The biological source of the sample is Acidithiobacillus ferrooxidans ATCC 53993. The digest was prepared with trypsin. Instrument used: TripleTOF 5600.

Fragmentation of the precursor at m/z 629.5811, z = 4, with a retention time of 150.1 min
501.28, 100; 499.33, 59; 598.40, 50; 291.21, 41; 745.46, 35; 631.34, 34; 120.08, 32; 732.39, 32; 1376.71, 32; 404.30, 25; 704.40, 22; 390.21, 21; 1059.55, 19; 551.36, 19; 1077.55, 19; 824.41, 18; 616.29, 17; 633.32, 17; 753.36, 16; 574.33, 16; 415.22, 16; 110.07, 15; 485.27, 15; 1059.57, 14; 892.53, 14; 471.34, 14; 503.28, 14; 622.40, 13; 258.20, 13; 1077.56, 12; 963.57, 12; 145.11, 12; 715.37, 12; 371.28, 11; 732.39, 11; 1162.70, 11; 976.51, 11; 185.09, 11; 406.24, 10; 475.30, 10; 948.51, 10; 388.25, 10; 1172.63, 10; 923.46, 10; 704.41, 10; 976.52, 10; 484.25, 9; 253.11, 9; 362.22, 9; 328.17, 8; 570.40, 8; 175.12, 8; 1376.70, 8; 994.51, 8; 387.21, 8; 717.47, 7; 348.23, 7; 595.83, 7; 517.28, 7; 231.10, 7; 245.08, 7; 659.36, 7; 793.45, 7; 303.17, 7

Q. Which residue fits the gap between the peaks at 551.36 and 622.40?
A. Peak-to-peak difference 71.04; matches alanine (A), residue mass 71.04.

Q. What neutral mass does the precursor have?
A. 2514.295 Da; that is (m/z − 1.00728) times 4.

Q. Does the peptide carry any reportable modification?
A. Yes. Modification(s): an iTRAQ 4-plex tag on the N-terminus and an iTRAQ 4-plex tag on K20.

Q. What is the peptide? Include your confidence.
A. [iTRAQ4plex]-SRMNVPFTLADAAMDEAFLK[iTRAQ4plex], confident

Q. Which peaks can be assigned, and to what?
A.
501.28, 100 [b3-H2O]; 499.33, 59 [?]; 598.40, 50 [?]; 291.21, 41 [y1]; 745.46, 35 [?]; 631.34, 34 [b10²⁺]; 120.08, 32 [Imm-F]; 732.39, 32 [b5]; 1376.71, 32 [b11]; 404.30, 25 [y2]; 704.40, 22 [a5]; 390.21, 21 [?]; 1059.55, 19 [b8-H2O]; 551.36, 19 [y3]; 1077.55, 19 [?]; 824.41, 18 [?]; 616.29, 17 [b4-NH3]; 633.32, 17 [b4]; 753.36, 16 [?]; 574.33, 16 [?]; 415.22, 16 [b6²⁺]; 110.07, 15 [?]; 485.27, 15 [?]; 1059.57, 14 [?]; 892.53, 14 [?]; 471.34, 14 [?]; 503.28, 14 [?]; 622.40, 13 [y4]; 258.20, 13 [?]; 1077.56, 12 [b8]; 963.57, 12 [?]; 145.11, 12 [?]; 715.37, 12 [b5-NH3]; 371.28, 11 [?]; 732.39, 11 [?]; 1162.70, 11 [?]; 976.51, 11 [?]; 185.09, 11 [?]; 406.24, 10 [?]; 475.30, 10 [?]; 948.51, 10 [?]; 388.25, 10 [b2]; 1172.63, 10 [b9-H2O]; 923.46, 10 [?]; 704.41, 10 [?]; 976.52, 10 [b7]; 484.25, 9 [?]; 253.11, 9 [?]; 362.22, 9 [?]; 328.17, 8 [?]; 570.40, 8 [?]; 175.12, 8 [?]; 1376.70, 8 [?]; 994.51, 8 [?]; 387.21, 8 [?]; 717.47, 7 [?]; 348.23, 7 [?]; 595.83, 7 [b9²⁺]; 517.28, 7 [?]; 231.10, 7 [?]; 245.08, 7 [internal-DE]; 659.36, 7 [?]; 793.45, 7 [?]; 303.17, 7 [?]